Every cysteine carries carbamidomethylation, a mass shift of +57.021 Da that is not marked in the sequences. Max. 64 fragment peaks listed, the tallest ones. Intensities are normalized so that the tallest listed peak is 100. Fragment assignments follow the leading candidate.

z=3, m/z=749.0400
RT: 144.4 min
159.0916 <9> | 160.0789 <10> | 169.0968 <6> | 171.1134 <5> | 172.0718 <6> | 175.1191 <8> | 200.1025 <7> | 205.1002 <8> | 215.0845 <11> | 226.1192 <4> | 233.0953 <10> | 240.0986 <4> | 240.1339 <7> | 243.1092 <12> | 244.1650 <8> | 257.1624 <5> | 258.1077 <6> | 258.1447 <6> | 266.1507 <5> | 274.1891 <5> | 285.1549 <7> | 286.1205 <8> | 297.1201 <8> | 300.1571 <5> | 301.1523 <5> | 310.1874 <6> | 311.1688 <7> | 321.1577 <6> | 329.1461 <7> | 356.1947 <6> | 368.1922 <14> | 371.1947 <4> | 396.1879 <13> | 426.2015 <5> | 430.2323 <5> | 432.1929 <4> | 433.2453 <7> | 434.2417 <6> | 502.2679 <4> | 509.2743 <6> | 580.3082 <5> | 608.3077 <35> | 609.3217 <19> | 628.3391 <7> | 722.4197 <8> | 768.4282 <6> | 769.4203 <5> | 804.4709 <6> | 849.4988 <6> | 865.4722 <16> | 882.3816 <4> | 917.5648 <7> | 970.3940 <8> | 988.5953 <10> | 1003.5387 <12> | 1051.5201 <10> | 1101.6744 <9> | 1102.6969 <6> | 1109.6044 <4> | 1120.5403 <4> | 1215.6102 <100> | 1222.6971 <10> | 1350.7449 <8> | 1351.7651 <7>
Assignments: 175.1191 y1 | 722.4197 y6 | 1003.5387 y9 | 502.2679 y9^2 | 1215.6102 y11 | 608.3077 y11^2 | 233.0953 b2 | 432.1929 b4 | 215.0845 b2-H2O | 286.1205 b3-H2O | 205.1002 a2 | 243.1092 ANG internal | 285.1549 NGI internal | 301.1523 TAQ internal | 329.1461 AQE internal | 356.1947 LANG internal | 371.1947 QEL internal
Likeliest peptide: MTAQELANGIPDSGHLYASIR with an M+1 precursor, likely, 70% or MTAQELAN[+0.9840]GIPDSGHLYASIR, long shot, 20%
Source protein: Presequence protease, mitochondrial (PITRM1, Q5JRX3) | Organism: Homo sapiens

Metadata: organism=Homo sapiens. Digestion of the proteins employed trypsin. Ions fragmented via HCD.